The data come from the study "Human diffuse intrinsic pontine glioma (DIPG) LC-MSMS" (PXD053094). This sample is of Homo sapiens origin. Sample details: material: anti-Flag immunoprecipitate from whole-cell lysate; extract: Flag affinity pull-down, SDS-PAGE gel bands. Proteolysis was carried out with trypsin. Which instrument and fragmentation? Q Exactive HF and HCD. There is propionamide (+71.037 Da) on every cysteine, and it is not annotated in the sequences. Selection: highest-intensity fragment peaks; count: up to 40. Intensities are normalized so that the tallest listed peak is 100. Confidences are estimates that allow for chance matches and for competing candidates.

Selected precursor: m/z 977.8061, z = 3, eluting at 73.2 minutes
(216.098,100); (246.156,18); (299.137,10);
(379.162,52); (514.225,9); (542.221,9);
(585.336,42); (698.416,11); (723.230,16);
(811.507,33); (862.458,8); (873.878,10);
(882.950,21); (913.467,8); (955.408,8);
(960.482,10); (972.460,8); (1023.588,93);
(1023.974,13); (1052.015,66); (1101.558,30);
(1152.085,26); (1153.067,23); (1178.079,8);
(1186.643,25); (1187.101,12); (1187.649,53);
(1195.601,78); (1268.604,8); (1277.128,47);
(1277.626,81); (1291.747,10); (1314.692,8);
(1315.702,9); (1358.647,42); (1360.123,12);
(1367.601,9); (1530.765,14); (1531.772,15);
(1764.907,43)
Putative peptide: SQYYSTVGGSHPHSEQYPDLLPLEAR (confidence 99%)
PTMs: none; Elemental formula: C130H191N35O43; Explained intensity: 80%; Bonds covered: 15 of 25; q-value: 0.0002; From protein: Dynamin-binding protein (DNMBP, Q6XZF7); Residues: 427-452; Species: Homo sapiens; Neutral mass: 2930.396 Da
Labelled peaks: 246.156 (y2 +AR); 585.336 (y5 +PLE); 698.416 (y6 +L); 811.507 (y7 +L); 1023.588 (y9 +PD); 1186.643 (y10 +Y); 1314.692 (y11 +Q); 1530.765 (y13 +SE); 1764.907 (y15 +PH); 882.950 (y15++); 1052.015 (y19++); 1101.558 (y20++ +V); 1152.085 (y21++ +T); 1195.601 (y22++ +S); 1277.128 (y23++ +Y); 1358.647 (y24++ +Y); 216.098 (b2 +SQ); 379.162 (b3 +Y); 542.221 (b4 +Y); 1187.101 (y22-NH3++); 1268.604 (y23-NH3++); 1277.626 (y23++ M+1); 1315.702 (y11 M+1); 1531.772 (y13 M+1)